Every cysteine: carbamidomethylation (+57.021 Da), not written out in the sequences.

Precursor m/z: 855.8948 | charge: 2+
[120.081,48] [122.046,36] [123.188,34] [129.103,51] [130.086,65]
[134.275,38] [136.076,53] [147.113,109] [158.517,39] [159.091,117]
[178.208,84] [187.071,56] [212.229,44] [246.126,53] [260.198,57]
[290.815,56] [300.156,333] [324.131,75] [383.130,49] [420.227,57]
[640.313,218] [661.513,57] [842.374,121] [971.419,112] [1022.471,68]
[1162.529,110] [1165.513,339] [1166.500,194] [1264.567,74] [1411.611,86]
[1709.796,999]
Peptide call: GEIFVGHESN(+0.98)GYCIK
Match confidence: 98%
Modifications: deamidation on N10
Elemental formula: C75H111N19O25S
Mass error: +1.8 ppm
Matched intensity: 37%
Bond coverage: 9 of 14
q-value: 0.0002
Observed mass: 1709.775 Da
Order taken from the database: G1-E2, V5-H7, S9-N10, G11-Y12
Annotation: 147.113 = y1, 260.198 = y2, 420.227 = y3, 640.313 = y5, 842.374 = y7, 971.419 = y8, 1264.567 = y11, 187.071 = b2, 300.156 = b3, 129.103 = y1-H2O, 130.086 = y1-NH3, 324.131 = int(GHE), 120.081 = immonium F, 136.076 = immonium Y

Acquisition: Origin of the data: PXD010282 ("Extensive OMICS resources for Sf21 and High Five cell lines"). Species listed for the study: Spodoptera frugiperda and Trichoplusia ni. Experimental condition: strain: High Five; material: cells; extract: tryptic peptides, high pH reversed-phase prefractionated; method: MaxQuant Andromeda peak list, HCD FTMS. Cleavage enzyme: trypsin. Note that fragments of known charge are reported as if singly charged.